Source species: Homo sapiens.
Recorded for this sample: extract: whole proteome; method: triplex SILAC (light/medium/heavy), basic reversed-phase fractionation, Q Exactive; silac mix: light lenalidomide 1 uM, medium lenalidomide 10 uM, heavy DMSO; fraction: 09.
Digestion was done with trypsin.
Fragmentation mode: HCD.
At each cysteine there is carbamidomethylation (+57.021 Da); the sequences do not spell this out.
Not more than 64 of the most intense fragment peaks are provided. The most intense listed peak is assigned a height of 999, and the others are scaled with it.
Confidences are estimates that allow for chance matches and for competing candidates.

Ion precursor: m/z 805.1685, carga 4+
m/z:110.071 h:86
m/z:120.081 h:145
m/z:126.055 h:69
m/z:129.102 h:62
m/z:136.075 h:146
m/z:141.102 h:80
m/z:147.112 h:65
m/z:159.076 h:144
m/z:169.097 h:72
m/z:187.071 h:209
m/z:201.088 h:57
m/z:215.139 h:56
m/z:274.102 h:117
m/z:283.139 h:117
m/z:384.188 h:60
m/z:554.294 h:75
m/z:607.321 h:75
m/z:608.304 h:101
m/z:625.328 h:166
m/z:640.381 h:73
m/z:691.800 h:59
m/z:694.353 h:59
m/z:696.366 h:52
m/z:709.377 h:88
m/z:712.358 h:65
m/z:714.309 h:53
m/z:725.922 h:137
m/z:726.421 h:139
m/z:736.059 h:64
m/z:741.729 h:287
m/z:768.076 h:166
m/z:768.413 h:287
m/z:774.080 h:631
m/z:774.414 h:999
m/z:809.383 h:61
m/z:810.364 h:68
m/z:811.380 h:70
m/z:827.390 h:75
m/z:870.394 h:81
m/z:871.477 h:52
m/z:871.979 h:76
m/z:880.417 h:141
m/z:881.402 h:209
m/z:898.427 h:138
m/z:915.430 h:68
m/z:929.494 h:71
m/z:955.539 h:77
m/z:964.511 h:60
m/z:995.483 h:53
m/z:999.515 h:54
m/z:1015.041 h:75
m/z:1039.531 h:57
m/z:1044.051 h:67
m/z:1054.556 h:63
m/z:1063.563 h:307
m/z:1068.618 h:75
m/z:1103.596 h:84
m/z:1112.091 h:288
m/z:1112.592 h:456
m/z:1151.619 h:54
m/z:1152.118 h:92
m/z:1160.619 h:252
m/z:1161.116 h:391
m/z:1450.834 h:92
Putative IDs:
#1 DASPANTGLAPPPTADQYPSVVLSTDRVHIK (confidence 0.90)
Modifications: none; Elemental formula: C141H225N39O47; Protein match: Probable E3 ubiquitin-protein ligase HECTD4 (HECTD4, Q9Y4D8); Species: Homo sapiens; Neutral mass: 3216.645 Da; Stretches of unproven order: D1-A2, P4-G8, A15-D16, Q17-Y18, P19-V22, S24-I30
Peak annotations:
147.112 y(1)
955.539 y(8)
1068.618 y(9)
1450.834 y(13)
725.922 y(13) 2+
871.477 y(15) 2+
964.511 y(17) 2+
1015.041 y(18) 2+
1063.563 y(19) 2+
709.377 y(19) 3+
1112.091 y(20) 2+
741.729 y(20) 3+
1160.619 y(21) 2+
774.080 y(21) 3+
187.071 b(2)
274.102 b(3)
714.309 b(8)
827.390 b(9)
898.427 b(10)
995.483 b(11)
129.102 y(1)-H2O
1054.556 y(19)-H2O 2+
1151.619 y(21)-H2O 2+
809.383 b(9)-H2O
810.364 b(9)-NH3
880.417 b(10)-H2O
881.402 b(10)-NH3
159.076 a(2)
141.102 internal PA-CO
169.097 internal PA
283.139 internal PAN
384.188 internal PANT
554.294 internal PANTGL
110.071 immonium H
136.075 immonium Y
726.421 y(13) 2+ M+1
774.414 y(21) 3+ M+1
871.979 y(15) 2+ M+1
1112.592 y(20) 2+ M+1
1152.118 y(21)-H2O 2+ M+1
1161.116 y(21) 2+ M+1